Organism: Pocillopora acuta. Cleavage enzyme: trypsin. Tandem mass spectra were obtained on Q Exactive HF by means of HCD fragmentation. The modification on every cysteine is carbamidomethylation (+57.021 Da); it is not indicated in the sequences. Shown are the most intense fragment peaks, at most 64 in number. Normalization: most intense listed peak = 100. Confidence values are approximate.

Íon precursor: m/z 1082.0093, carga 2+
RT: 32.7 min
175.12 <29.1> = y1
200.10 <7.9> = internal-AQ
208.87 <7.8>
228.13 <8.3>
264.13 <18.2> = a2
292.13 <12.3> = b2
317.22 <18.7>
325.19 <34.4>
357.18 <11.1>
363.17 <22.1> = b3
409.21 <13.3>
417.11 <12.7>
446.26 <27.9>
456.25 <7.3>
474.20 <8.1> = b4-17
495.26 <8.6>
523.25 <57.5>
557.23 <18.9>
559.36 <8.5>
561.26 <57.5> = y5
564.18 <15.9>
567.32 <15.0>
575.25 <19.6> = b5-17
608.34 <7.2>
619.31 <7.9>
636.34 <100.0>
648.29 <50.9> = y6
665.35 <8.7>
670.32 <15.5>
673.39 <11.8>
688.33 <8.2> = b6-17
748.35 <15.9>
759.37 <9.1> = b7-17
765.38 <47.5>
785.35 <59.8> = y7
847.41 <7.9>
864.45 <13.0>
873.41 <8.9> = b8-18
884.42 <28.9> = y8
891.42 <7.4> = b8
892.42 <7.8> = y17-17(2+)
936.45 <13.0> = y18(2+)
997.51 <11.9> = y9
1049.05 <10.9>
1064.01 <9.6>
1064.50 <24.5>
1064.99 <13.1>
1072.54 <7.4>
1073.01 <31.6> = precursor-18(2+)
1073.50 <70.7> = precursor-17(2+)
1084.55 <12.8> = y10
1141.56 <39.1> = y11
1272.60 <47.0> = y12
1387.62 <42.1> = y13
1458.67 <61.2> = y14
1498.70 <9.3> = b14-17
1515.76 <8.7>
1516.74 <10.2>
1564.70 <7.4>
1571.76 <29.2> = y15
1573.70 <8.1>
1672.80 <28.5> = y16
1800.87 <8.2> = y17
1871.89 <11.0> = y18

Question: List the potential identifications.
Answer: QYAQTLADMGSLVHSPSSDR
Reliability: secure, 99%
Next best: none